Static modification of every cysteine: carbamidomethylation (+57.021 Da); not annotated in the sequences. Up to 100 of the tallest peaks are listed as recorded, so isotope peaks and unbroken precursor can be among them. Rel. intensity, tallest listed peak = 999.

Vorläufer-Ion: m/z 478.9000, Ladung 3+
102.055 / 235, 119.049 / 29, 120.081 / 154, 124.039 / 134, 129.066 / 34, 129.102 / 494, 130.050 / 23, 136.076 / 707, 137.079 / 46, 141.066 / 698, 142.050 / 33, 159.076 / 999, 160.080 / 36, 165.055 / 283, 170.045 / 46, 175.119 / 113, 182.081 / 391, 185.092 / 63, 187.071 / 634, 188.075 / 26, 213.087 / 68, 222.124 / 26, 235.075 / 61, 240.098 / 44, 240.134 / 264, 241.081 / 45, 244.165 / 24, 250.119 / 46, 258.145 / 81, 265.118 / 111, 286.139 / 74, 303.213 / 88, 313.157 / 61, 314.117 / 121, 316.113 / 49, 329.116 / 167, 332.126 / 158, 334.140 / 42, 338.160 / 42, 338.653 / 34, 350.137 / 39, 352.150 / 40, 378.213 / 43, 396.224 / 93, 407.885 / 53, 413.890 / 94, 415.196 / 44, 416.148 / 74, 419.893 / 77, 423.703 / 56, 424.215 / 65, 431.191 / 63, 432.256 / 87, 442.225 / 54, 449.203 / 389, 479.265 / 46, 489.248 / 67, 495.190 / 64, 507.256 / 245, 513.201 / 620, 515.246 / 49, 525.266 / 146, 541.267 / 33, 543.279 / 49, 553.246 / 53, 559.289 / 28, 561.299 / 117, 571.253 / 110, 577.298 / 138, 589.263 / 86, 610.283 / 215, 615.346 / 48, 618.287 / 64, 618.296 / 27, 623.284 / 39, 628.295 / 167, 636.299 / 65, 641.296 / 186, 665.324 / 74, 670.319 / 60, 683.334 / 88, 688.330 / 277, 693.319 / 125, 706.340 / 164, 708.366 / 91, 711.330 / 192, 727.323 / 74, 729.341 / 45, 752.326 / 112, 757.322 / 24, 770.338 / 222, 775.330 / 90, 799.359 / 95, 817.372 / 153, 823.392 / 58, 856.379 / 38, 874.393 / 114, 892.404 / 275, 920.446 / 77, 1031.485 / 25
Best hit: KEQEPDFEEKR, 0.90
Precursor mass error: -0.3 ppm | Matched intensity: 13% | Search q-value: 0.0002 | Neutral mass: 1433.678 Da
What each peak is: [(102.06, "imm E"), (120.08, "imm F"), (175.12, "y1+"), (185.09, "b3-NH3++"), (240.13, "b2-H2O+"), (258.15, "b2+"), (303.21, "y2+"), (432.26, "y3+"), (515.25, "b4+"), (561.30, "y4+"), (708.37, "y5+"), (727.32, "b6+"), (823.39, "y6+"), (856.38, "b7-H2O+"), (874.39, "b7+"), (920.45, "y7+"), (1031.49, "y8-H2O+")]

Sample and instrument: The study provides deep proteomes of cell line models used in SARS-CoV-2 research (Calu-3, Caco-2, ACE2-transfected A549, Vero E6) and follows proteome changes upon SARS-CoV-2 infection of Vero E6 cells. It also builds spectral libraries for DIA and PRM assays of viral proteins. The sample: material: cells. Digest: trypsin. Acquisition instrument: Orbitrap Fusion Lumos.